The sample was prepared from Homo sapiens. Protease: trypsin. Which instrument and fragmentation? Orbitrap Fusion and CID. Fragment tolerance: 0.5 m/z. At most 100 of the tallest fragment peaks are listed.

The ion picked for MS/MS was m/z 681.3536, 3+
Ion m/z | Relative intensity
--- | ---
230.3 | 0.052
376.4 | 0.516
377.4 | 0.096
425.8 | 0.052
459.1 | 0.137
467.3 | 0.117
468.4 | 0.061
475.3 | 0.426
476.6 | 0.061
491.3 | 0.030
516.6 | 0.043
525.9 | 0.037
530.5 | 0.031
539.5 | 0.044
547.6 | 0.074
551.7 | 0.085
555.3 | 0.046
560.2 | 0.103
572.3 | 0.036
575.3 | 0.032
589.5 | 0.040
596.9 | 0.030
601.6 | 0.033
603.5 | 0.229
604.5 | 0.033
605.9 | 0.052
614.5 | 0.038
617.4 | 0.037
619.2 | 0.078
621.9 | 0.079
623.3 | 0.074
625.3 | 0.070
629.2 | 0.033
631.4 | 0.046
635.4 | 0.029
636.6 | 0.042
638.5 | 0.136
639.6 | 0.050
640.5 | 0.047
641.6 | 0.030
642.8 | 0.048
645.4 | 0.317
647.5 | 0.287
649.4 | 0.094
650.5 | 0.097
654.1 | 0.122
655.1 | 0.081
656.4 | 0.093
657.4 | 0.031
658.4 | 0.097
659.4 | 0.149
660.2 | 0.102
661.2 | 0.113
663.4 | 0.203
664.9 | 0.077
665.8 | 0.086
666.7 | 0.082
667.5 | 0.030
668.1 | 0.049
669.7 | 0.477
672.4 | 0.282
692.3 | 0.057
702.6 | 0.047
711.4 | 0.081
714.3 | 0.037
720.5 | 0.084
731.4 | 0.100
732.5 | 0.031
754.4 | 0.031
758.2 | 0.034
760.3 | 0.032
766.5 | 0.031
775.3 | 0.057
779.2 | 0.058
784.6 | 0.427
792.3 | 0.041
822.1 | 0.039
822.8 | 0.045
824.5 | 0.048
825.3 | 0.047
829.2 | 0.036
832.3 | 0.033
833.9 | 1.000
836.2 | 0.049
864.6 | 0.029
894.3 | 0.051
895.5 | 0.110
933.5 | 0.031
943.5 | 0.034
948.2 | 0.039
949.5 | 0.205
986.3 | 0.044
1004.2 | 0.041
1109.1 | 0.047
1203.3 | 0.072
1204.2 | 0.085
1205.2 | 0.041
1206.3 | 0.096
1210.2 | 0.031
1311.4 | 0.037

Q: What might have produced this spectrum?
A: (tmt)-M(ox)EWSGIC(cam)TTQQVK(tmt) (prob. 99%)

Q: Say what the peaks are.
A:
* 376.4 = y1
* 377.4 = y1 M+1
* 467.3 = y6^2
* 475.3 = y2 or b6^2
* 603.5 = y3
* 604.5 = y3 M+1
* 647.5 = b9-18^2
* 656.4 = b9^2
* 692.3 = b3
* 711.4 = b10-18^2
* 720.5 = b10^2
* 731.4 = y4
* 732.5 = y4 M+1
* 779.2 = b4
* 784.6 = b11^2
* 933.5 = y6
* 949.5 = b6

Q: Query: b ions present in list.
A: b3, b4, b6, b9, b10 and b11.

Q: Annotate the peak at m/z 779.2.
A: Peak m/z 779.2 -> b4: the first 4 residues (MEWS), charge 1+.

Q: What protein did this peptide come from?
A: General transcription factor 3C polypeptide 4 (GTF3C4, Q9UKN8), residues 251 to 263.

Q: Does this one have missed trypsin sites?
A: No missed cleavages.